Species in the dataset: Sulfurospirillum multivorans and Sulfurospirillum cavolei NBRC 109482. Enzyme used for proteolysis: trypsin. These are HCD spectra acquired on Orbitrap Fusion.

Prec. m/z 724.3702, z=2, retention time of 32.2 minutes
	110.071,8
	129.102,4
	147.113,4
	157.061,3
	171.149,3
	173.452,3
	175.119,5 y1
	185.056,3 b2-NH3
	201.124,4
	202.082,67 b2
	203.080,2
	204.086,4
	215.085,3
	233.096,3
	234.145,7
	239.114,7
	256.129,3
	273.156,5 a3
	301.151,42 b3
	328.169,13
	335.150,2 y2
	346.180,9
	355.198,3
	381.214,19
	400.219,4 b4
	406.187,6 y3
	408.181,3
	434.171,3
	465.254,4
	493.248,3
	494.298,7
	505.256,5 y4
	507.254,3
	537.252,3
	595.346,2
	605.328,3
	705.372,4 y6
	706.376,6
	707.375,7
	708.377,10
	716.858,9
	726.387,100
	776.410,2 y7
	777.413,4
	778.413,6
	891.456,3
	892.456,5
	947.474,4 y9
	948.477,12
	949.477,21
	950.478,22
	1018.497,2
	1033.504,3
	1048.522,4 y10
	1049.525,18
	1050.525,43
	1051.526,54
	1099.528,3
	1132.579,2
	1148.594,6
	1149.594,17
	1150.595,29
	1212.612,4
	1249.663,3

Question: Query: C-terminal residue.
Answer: R, arginine.

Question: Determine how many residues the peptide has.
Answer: 14 residues long.

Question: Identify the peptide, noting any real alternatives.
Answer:
#1 SNVVTGNATVVAC[Carbamidomethyl]R: very strong

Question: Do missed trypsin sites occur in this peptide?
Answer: Count: 0.